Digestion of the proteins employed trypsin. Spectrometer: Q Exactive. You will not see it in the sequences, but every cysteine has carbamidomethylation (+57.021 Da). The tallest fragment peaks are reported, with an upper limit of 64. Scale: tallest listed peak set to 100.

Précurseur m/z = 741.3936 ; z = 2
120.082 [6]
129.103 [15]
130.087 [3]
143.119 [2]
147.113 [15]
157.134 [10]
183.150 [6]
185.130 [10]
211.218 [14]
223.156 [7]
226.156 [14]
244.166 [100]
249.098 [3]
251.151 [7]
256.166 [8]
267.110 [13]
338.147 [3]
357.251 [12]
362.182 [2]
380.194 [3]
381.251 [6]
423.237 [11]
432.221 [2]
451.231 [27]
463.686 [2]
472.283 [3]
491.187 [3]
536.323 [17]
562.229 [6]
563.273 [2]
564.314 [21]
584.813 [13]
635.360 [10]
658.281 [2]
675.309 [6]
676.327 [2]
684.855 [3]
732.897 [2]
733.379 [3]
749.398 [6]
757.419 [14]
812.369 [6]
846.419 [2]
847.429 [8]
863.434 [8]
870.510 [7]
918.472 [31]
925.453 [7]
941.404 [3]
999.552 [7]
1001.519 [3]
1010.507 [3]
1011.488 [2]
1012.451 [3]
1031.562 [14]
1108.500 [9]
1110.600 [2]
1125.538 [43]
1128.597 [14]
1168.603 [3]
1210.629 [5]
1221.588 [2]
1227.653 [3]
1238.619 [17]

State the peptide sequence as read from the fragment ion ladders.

Given a precursor m/z of 741.3936 and a charge of 2+, the neutral mass equals 1480.773 Da.

y series, read from the C-terminus, starting from water plus a proton (19.018):
y1 147.113: +128.095 = K
y2 244.166: +97.053 = P
y3 357.251: +113.085 = L/I
y4 472.283: +115.032 = D
y6 733.379: +261.096 = a mass that would fit C(+57.02) + T, or F + N, or M(+15.99) + N
y7 847.429: +114.050 = N
y8 918.472: +71.043 = A
y9 1031.562: +113.090 = L/I
y10 1168.603: +137.041 = H
Final y -> MH+: 313.18 = an unassigned stretch

b ladder as read from the N-terminus, with a proton (1.007) as the base:
b2 185.130: +184.123 = a mass that would fit A + L/I
b4 451.231: +266.101 = a mass that would fit E + H
b5 564.314: +113.083 = L/I
b6 635.360: +71.046 = A
b7 749.398: +114.038 = N
b8 863.434: +114.036 = N
b9 1010.507: +147.073 = F
b10 1125.538: +115.031 = D
b11 1238.619: +113.081 = L/I
From the end of the b ladder to the whole peptide (MH+, less water): 225.15 = a mass that would fit K + P

Given the precursor mass, the b ion at 185.130 and the y ion at 1168.603 break bonds that are 129.05 apart: E

These steps get as far as [184.123 Da]EHLANNFDLPK, leaving the gaps open. Leu and Ile weigh the same, so both are written L.

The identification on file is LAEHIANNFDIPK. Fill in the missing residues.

- LA: calculated 184.121, observed 184.123
Its calculated mass is 1480.767 Da, and the precursor gives 1480.773.

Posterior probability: 0.99
Marked peaks:
F immonium: 120.082
y1-H2O+: 129.103
y1-NH3+: 130.087
y1+: 147.113
a2+: 157.134
b2+: 185.130
internal HI-CO: 223.156
y2-H2O+: 226.156
y2+: 244.166
internal EH-H2O: 249.098
internal HI: 251.151
internal EH: 267.110
internal AEH: 338.147
y3+: 357.251
internal EHI-H2O: 362.182
internal EHI: 380.194
a4+: 423.237
b8++: 432.221
b4+: 451.231
y4+: 472.283
internal NNFD: 491.187
a5+: 536.323
b10++: 563.273
b5+: 564.314
y10++: 584.813
b6+: 635.360
y12-NH3++: 676.327
y12++: 684.855
y6+: 733.379
b7+: 749.398
b8-NH3+: 846.419
y7+: 847.429
b8+: 863.434
y8+: 918.472
b9+: 1010.507
y9+: 1031.562
b10-NH3+: 1108.500
b10+: 1125.538
y10+: 1168.603
a11+: 1210.629
b11-NH3+: 1221.588
b11+: 1238.619